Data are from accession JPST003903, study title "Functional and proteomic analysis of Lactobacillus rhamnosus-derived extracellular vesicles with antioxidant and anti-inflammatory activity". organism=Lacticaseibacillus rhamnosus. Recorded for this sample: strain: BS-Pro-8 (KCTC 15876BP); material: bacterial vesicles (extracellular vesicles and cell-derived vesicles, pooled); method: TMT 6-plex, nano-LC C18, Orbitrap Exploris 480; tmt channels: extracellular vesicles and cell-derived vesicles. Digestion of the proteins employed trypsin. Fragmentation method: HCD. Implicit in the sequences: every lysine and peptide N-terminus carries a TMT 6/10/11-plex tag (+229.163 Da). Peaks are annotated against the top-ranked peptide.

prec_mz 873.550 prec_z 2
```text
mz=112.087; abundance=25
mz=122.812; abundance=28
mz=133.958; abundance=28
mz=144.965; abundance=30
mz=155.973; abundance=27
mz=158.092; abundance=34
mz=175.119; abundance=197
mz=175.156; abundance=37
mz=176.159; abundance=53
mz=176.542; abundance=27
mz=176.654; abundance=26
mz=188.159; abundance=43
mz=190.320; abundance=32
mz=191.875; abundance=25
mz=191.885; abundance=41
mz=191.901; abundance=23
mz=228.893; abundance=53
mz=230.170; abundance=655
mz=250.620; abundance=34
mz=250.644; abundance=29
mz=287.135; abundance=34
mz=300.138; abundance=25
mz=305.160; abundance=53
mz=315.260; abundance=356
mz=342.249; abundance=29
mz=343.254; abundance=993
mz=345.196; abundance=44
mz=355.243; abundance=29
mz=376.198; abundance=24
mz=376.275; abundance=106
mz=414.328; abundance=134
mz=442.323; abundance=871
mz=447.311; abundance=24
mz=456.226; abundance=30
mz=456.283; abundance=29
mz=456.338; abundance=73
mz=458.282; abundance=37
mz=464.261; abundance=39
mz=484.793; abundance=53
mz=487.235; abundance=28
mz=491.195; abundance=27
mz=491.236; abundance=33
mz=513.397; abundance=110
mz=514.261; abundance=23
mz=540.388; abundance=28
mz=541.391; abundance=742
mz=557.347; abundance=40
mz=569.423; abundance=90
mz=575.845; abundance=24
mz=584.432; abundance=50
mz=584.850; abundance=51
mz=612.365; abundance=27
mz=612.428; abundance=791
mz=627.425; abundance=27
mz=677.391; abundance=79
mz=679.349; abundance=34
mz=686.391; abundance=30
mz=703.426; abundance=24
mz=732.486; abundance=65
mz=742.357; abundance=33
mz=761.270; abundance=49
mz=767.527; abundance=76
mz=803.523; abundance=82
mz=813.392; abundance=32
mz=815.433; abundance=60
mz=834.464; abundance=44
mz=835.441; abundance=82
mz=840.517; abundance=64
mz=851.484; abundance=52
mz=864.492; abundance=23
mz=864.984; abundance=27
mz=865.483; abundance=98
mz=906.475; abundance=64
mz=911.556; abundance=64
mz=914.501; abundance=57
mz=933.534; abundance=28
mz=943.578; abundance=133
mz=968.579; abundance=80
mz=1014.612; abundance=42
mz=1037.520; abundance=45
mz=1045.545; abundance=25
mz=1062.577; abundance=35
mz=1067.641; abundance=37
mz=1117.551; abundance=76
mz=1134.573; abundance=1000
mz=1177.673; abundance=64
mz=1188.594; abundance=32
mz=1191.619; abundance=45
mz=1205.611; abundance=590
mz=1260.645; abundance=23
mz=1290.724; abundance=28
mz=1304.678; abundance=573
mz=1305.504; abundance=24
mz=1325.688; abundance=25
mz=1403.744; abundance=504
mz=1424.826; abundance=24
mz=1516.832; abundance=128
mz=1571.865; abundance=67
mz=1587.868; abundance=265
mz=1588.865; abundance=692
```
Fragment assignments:
y1 376.275
y6 943.578
y7 1014.612
y8 1177.673
b1 343.254
b2 456.338
b3 569.423
b4 732.486
b5 803.523
a1 315.260
cleaved tag 230.170
Top candidate: LLLYAPQQTLK
Probability correct: 98%
PTMs: only the fixed ones; Calculated monoisotopic mass: 1745.0857 Da; Bonds covered: 6 of 10; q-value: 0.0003; Measured neutral mass: 1745.085 Da; Residues whose order the peaks leave open: P6-L10
Likely co-fragmented peptide: DIVEEVMQQAK, charge 2, m/z 874.49; its peaks: y2 447.311, b2 458.282, b3 557.347, b4 686.391, y4 703.426, b5 815.433, b6 914.501, y6 933.534, b7 1045.545, y7 1062.577, y8 1191.619